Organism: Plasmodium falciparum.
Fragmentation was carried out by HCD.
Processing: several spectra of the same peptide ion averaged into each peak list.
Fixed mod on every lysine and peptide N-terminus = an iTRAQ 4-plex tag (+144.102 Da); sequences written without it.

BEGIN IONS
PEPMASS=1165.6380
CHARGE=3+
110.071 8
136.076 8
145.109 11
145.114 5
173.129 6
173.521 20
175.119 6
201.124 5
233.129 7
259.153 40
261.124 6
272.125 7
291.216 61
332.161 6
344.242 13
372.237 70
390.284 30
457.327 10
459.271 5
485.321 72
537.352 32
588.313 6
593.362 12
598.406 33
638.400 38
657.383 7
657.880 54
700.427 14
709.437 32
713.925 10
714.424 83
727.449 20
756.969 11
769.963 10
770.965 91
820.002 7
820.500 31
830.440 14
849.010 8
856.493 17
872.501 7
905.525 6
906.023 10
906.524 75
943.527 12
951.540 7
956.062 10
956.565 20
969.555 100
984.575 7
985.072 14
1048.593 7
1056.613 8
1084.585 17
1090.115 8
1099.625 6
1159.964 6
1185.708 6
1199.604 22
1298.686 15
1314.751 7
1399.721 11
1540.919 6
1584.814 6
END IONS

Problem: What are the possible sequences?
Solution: NIILEEGKEILVGDVGQTVDDPYATFVK
Conf.: 99%

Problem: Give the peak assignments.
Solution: 136.076: imm. Y, 145.109: tag ion, 173.129: internal-TV-CO, 201.124: internal-TV, 233.129: internal-PY-CO, 259.153: b1, 261.124: internal-PY, 272.125: internal-VGD, 291.216: y1, 332.161: internal-PYA, 344.242: a2, 372.237: b2, 390.284: y2, 457.327: a3, 459.271: internal-EGK, 485.321: b3, 537.352: y3, 588.313: internal-EEGK, 593.362: b8^2, 598.406: b4, 638.400: y4, 657.880: b9^2, 709.437: y5, 714.424: b10^2, 727.449: b5, 770.965: b11^2, 820.500: b12^2, 849.010: b13^2, 856.493: b6, 872.501: y6, 906.524: b14^2, 951.540: y7-H2O, 956.062: b15^2, 956.565: b15^2 M+1, 969.555: y7, 984.575: b16^2, 985.072: b16^2 M+1, 1048.593: b17^2, 1084.585: y8, 1090.115: b18-H2O^2, 1159.964: precursor-NH3^3, 1185.708: b8, 1199.604: y9, 1298.686: y10, 1314.751: b9, 1399.721: y11, 1540.919: b11, 1584.814: y13

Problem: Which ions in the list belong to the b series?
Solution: b1, b2, b3, b4, b5, b6, b8, b9, b10, b11, b12, b13, b14, b15, b16 and b17.